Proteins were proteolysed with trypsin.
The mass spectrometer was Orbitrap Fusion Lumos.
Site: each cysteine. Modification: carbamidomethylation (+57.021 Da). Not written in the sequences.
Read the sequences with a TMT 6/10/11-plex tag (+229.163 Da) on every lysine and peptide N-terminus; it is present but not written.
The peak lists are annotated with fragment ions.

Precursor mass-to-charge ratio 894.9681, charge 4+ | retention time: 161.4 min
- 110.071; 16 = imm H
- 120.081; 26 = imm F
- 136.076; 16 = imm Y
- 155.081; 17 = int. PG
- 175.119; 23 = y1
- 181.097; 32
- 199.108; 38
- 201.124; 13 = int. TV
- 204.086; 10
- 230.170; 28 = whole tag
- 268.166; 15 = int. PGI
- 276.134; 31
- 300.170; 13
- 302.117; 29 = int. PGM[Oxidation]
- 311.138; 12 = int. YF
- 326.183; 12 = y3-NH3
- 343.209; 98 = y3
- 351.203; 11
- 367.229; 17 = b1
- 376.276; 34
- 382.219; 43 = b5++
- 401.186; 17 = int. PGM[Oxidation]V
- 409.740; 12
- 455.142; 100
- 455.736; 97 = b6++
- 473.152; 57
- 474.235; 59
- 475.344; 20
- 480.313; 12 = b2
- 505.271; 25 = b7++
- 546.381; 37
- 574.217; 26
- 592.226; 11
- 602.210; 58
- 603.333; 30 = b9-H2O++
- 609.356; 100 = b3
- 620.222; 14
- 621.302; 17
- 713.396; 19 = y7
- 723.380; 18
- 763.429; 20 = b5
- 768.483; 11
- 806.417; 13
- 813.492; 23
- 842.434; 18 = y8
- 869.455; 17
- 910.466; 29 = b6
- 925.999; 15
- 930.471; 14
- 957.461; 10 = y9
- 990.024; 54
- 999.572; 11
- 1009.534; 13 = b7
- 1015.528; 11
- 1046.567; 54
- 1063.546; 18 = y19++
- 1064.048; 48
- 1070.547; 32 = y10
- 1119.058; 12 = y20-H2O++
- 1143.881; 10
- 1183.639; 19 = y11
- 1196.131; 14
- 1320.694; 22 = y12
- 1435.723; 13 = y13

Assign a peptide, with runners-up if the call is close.
1. HLEPGM[Oxidation]VLTVEPGIYFIDHLLDEALADPAR	99%

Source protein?
Xaa-Pro dipeptidase (PEPD, A0ABI7X4S9), residues 454 to 483.

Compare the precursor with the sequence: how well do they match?
Since the calculated m/z is 894.9707, the error works out to -2.9 ppm.